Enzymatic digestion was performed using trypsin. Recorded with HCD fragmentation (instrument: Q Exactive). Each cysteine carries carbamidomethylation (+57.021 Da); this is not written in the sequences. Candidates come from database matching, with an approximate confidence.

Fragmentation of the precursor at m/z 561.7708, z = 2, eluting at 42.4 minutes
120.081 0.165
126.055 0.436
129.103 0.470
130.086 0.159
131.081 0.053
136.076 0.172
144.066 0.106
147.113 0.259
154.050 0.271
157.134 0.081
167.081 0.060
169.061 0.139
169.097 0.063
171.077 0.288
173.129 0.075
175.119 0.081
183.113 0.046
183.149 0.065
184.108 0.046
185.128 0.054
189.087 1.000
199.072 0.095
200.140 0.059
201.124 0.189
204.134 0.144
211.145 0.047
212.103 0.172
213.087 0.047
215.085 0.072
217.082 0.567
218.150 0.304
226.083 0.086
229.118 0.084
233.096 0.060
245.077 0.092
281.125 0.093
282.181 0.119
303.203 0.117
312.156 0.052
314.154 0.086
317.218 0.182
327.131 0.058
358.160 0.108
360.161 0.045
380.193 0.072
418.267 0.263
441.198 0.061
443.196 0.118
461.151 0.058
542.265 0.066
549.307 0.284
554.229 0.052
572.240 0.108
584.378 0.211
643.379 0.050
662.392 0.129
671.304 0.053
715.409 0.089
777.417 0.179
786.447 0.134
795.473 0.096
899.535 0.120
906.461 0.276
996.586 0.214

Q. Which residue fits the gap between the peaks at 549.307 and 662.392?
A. The two peaks differ by 113.085; this matches leucine or isoleucine (L/I), residue mass 113.084.

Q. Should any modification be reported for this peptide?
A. Modifications to report: none.

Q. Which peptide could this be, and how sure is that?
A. SEEDIMTVAK
Reliability: confident

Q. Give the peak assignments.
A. 129.10 is y1-H2O+, 130.09 is y1-NH3+, 147.11 is y1+, 189.09 is a2+, 199.07 is b2-H2O+, 200.14 is y2-H2O+, 201.12 is y2-NH3+, 215.09 is internal MT-H2O, 217.08 is b2+, 218.15 is y2+, 229.12 is internal DI, 233.10 is internal MT, 245.08 is internal ED, 317.22 is y3+, 358.16 is internal EDI, 360.16 is internal DIM, 418.27 is y4+, 461.15 is b4+, 549.31 is y5+, 662.39 is y6+, 777.42 is y7+, 906.46 is y8+

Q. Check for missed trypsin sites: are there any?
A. The peptide contains none.